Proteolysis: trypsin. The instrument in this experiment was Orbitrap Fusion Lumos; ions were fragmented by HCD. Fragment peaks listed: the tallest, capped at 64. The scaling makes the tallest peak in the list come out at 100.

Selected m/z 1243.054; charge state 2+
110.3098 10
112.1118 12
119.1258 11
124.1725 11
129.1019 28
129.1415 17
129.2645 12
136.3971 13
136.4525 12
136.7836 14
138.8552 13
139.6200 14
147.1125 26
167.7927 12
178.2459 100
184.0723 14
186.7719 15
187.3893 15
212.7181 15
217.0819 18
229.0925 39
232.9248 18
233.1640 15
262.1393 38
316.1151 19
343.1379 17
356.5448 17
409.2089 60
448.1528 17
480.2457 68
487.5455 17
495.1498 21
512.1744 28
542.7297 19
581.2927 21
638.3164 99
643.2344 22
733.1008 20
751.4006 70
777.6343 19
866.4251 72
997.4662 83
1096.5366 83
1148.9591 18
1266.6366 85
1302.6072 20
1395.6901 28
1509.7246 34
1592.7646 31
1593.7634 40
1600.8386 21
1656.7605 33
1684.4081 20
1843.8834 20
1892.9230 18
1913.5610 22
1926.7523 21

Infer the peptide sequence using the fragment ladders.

With a charge of 2+, the precursor at m/z 1243.054 amounts to 2484.093 Da as a neutral molecule.

In the y series, reading runs from the C-terminus and begins at water plus a proton (19.018):
y1 147.1125: +128.0947 = K
y2 262.1393: +115.0268 = D
y3 409.2089: +147.0696 = F
y4 480.2457: +71.0368 = A
y5 581.2927: +101.0470 = T
y6 638.3164: +57.0237 = G
y7 751.4006: +113.0842 = L/I
y8 866.4251: +115.0245 = D
y9 997.4662: +131.0411 = M
y10 1096.5366: +99.0704 = V
y12 1266.6366: +170.1000 = a gap that could be A + V, or G + L/I
y13 1395.6901: +129.0535 = E
y14 1509.7246: +114.0345 = N
y15 1656.7605: +147.0359 = M(+15.99)
MH+ minus the last y ion: 828.34 = a stretch that the mass alone does not identify

Beginning at a proton (1.007), read the b ions from the N-terminus:
b2 229.0925: +228.0852 = a gap that could be M + P, or N + N
b3 343.1379: +114.0454 = N
b 643.2344: +300.0965 = a stretch that the mass alone does not identify

Across the two ladders, b 643.2344 to the complement of y 1656.7605: 186.11 = a gap that could be S + V

These singly charged ions give only part of the sequence: <228.0852>N<300.0965><186.11>M(ox)NE<170.1000>VMDLGTAFDK. L = Leu or Ile.

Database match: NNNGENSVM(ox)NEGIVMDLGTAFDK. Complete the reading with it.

NN weighs 228.086, for the gap of 228.0852.
GEN weighs 300.107, for the gap of 300.0965.
SV weighs 186.100, for the gap of 186.11.
GI weighs 170.106, for the gap of 170.1000.
Total: 2484.090 Da calculated, 2484.093 Da from the precursor.

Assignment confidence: confident
Fragment assignments: y1-H2O+ (129.1019) | y1+ (147.1125) | b2+ (229.0925) | y2+ (262.1393) | b3+ (343.1379) | y3+ (409.2089) | int M(ox)NEG (448.1528) | y4+ (480.2457) | b5-NH3+ (512.1744) | y5+ (581.2927) | y6+ (638.3164) | b6+ (643.2344) | y7+ (751.4006) | y8+ (866.4251) | y9+ (997.4662) | y10+ (1096.5366) | y12+ (1266.6366) | y13+ (1395.6901) | y14+ (1509.7246) | y15-CH4SO+ (1592.7646) | y15-CH4SO+ M+1 (1593.7634) | y15+ (1656.7605)